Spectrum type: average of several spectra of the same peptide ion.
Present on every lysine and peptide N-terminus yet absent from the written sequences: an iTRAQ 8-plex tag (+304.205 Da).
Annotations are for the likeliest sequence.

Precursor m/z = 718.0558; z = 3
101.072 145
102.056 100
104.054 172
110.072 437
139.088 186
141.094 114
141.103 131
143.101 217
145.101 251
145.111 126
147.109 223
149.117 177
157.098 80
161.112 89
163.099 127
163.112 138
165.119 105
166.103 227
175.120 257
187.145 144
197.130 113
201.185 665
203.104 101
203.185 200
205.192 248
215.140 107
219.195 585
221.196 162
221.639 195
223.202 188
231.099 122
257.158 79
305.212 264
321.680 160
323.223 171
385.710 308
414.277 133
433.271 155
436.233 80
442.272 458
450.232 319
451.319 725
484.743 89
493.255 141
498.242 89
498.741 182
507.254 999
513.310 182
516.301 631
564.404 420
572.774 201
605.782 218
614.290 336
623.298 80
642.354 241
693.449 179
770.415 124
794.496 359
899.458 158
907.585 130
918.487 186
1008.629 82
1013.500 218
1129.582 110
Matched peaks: {"451.319": "y1", "564.404": "y2", "693.449": "y3", "794.496": "y4", "907.585": "y5", "1008.629": "y6", "442.272": "b1", "221.639": "b1^2+", "513.310": "b2", "257.158": "b2^2+", "642.354": "b3", "321.680": "b3^2+", "770.415": "b4", "385.710": "b4^2+", "899.458": "b5", "450.232": "b5^2+", "1013.500": "b6", "507.254": "b6^2+", "572.774": "b7^2+", "623.298": "b8^2+", "498.741": "b6-17^2+", "614.290": "b8-18^2+", "414.277": "a1", "187.145": "int(TL-28)", "197.130": "int(TL-18)", "203.104": "int(TE-28)", "215.140": "int(TL)", "231.099": "int(TE)", "101.072": "Imm-Q", "102.056": "Imm-E", "104.054": "Imm-M", "110.072": "Imm-H", "305.212": "cleaved tag"}
Call: HAEQENMTLTELK
Match probability: 99%
Elemental formula: C78[13C]14H154N24[15N]2O30S
Bonds covered: 12 of 12
From protein: N(4)-acetylcytidine amidohydrolase (yqfB, P67603)
Residues: 70-82
Organism: Escherichia coli

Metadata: The sample was sourced from Escherichia coli. Note that fragmentation was by HCD.